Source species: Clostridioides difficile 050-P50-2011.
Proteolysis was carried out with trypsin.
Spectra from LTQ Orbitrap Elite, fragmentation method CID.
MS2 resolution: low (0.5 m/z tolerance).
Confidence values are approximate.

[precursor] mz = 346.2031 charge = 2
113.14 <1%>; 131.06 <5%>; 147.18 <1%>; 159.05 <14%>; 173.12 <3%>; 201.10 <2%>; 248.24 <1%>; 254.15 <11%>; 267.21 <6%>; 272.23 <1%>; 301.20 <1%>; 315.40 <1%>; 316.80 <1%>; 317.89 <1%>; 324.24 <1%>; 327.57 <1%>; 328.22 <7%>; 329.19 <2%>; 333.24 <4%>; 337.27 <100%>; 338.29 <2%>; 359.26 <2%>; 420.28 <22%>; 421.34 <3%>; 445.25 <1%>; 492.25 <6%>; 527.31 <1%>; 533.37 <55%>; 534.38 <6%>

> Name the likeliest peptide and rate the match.
GTISSVK
Confidence: almost certain

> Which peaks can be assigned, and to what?
  131.06 a_2
  159.05 b_2
  254.15 b_3-H2O
  267.21 y_5(2+)
  333.24 y_3
  337.27 precursor-H2O(2+)
  420.28 y_4
  421.34 y_4 13C
  533.37 y_5
  534.38 y_5 13C

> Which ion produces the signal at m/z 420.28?
m/z 420.28 represents y_4, namely the last 4 residues (SSVK), charge 1+.

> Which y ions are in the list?
y3, y4 and y5.

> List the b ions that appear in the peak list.
b2.